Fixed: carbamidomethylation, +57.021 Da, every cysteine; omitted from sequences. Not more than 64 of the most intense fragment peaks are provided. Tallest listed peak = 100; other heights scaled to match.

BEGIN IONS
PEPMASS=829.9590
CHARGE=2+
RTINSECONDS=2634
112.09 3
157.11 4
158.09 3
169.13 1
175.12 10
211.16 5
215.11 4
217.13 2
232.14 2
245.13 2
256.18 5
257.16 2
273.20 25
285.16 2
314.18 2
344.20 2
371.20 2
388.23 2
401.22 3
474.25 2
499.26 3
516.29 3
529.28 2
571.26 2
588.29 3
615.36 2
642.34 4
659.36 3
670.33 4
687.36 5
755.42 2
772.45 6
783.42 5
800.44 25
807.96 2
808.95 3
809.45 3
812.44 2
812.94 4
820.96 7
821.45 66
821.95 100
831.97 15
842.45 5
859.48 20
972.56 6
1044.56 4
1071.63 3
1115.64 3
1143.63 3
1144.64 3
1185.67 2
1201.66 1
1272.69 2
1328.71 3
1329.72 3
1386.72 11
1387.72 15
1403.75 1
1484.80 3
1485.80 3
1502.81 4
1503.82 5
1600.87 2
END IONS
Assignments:
mz,ion
175.12,y1
232.14,y2
388.23,y4
516.29,y6
615.36,y7
859.48,y9
972.56,y10
1071.63,y11
1185.67,y12
1403.75,y13
1502.81,y14
256.18,b2
474.25,b3
588.29,b4
687.36,b5
800.44,b6
1044.56,b8
1143.63,b9
1328.71,b12
1484.80,b14
157.11,y1-H2O
158.09,y1-NH3
215.11,y2-NH3
314.18,y3-NH3
371.20,y4-NH3
499.26,y6-NH3
842.45,y9-NH3
1386.72,y13-NH3
571.26,b4-NH3
670.33,b5-NH3
783.42,b6-NH3
659.36,a5
772.45,a6
1115.64,a9
820.96,parent-H2O^2
821.45,parent-NH3^2
217.13,internal-PF-CO
245.13,internal-PF
285.16,internal-VGAG
344.20,internal-PFV
401.22,internal-PFVG
529.28,internal-PFVGAG
112.09,immonium R-NH3
821.95,parent-NH3^2 iso1
1144.64,b9 iso1
1329.72,b12 iso1
1387.72,y13-NH3 iso1
1485.80,b14 iso1
1503.82,y14 iso1
Putative peptide: RVW[+31.9898]NVIPFVGAGVGR
Confidence: highly likely, 90%
Modified residues: dioxidation on W3
Explained intensity: 84%
Bond coverage: 12 of 14
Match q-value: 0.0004

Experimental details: The specimen is from Prevotella intermedia ATCC 25611 = DSM 20706. Recorded for this sample: strain: ATCC 25611. Proteolytic enzyme: trypsin. The mass spectrometer was Orbitrap Fusion Lumos.